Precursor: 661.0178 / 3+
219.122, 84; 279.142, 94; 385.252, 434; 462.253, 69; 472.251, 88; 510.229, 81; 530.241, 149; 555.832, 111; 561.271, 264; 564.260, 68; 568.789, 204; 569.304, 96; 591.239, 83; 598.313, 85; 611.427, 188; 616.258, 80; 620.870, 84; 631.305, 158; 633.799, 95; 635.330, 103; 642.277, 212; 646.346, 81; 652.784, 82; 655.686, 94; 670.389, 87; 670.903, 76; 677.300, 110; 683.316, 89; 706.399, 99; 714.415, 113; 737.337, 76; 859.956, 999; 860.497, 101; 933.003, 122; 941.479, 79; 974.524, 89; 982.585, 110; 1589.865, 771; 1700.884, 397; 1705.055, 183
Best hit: VYEYSTQKENQLIPIR - very high
Mods: none; Formula: C89H141N23O28; Monoisotopic mass: 1980.0316 Da; Matched intensity: 53%; Backbone bonds with an ion: 8 of 15
What each peak is: 385.252 y_3+, 555.832 y_9++, 611.427 y_5+, 642.277 b_5+, 670.389 y_11++, 677.300 b_11-NH3++, 859.956 y_14++, 941.479 y_15++, 982.585 y_8+, 1589.865 y_13+, 1700.884 y_14-H2O+

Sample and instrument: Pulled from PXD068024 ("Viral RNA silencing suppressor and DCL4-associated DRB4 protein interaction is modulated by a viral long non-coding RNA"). The biological material was derived from Nicotiana benthamiana. Recorded for this sample: material: leaf; treatment: TurboID-EYFP-p14 (bait); extract: streptavidin enrichment of biotinylated proteins; dose: 200 µM biotin; time: 40 h post-infiltration plus 6 h biotin; method: timsTOF Pro 2, DDA. The enzyme used for digestion was trypsin.